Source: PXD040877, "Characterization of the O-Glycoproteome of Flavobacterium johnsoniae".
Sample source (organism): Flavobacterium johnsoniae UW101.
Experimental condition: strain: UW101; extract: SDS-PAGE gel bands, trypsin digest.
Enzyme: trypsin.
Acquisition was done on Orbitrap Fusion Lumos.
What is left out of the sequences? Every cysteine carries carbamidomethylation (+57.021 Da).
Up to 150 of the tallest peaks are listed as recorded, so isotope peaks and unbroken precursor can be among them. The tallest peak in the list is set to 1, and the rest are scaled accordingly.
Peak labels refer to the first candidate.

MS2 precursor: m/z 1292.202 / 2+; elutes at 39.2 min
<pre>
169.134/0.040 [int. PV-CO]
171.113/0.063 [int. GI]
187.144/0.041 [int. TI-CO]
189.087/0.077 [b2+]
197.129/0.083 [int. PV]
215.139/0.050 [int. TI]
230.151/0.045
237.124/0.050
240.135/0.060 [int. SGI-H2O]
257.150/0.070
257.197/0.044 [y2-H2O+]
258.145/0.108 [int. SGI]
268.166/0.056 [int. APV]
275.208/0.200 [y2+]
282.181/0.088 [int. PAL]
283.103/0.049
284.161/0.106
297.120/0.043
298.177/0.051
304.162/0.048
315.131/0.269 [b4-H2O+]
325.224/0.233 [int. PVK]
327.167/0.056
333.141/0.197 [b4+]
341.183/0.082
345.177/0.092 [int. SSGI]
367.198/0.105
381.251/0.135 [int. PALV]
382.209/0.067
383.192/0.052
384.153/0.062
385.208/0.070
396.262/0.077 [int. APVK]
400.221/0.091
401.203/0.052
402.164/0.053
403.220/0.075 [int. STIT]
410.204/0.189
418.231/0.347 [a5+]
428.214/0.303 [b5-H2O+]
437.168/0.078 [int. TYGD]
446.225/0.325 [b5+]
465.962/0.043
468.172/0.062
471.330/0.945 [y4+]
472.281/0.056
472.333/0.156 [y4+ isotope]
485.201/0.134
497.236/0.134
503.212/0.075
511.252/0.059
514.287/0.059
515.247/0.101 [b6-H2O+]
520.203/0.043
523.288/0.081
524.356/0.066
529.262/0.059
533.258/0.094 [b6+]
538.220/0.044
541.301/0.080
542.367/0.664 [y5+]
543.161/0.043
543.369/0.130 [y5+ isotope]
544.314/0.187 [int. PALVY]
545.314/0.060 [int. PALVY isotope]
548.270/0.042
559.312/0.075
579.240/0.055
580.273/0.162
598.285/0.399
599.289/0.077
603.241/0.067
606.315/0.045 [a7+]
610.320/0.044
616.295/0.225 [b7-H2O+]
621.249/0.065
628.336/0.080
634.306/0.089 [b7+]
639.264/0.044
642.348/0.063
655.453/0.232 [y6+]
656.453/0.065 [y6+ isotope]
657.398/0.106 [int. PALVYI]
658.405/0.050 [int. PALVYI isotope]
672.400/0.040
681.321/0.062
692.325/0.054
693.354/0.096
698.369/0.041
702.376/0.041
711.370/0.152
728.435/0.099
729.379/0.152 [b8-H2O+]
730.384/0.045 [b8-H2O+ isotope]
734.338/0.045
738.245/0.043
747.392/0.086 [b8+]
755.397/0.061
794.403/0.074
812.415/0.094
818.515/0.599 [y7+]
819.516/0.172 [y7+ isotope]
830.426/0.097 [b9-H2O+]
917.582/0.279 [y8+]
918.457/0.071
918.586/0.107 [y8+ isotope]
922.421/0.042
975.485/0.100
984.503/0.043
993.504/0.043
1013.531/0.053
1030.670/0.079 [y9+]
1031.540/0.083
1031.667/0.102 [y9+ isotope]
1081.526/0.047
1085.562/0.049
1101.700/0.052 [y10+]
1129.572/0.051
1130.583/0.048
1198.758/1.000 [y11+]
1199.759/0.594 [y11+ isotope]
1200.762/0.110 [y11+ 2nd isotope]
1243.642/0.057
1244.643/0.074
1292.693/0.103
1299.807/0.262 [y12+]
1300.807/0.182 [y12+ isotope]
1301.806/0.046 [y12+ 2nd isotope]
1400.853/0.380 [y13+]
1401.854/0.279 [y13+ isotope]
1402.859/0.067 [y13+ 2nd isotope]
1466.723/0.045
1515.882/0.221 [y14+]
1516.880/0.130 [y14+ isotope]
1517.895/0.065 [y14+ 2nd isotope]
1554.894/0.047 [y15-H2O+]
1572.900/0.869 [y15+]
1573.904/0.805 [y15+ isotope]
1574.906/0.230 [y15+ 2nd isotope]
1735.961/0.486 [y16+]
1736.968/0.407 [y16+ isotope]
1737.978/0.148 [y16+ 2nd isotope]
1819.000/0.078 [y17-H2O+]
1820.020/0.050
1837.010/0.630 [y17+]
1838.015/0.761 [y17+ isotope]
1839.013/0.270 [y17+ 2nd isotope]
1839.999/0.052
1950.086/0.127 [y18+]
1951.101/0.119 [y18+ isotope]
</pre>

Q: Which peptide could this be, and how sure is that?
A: {"TSSGISTITYGDTTPALVYIAPVKK": "99%"}

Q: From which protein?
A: Hypothetical lipoprotein (Fjoh_0405, A5FMX3), residues 168 to 192.

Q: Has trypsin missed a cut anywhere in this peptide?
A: Yes, 1: after K24.